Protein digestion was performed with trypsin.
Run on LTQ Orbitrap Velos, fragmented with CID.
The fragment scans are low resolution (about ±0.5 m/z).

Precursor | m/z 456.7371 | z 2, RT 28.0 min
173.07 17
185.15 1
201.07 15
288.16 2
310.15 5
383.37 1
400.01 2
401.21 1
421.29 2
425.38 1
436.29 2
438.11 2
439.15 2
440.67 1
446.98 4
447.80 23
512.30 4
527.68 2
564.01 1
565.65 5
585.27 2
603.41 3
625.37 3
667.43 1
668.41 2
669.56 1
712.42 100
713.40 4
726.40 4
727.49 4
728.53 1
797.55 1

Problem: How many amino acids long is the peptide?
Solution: Residue count: 8.

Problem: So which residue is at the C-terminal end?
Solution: Lysine, written K.

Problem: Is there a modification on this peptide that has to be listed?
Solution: Nope.

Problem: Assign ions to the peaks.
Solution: y6 at 712.42 | precursor-H2O^2 at 447.80 | a2 at 173.07 | b2 at 201.07 | y2 at 310.15 | y4 at 512.30 | y6 iso1 at 713.40 | b6 at 603.41 | y5 at 625.37 | b6-H2O at 585.27

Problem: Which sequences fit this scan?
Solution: TVSLSDYK
Confidence in the match: 0.99

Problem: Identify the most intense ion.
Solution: Ion: y6. m/z: 712.42. Corresponds to the last 6 residues (SLSDYK), charge 1+.

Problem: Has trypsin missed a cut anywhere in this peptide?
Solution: None.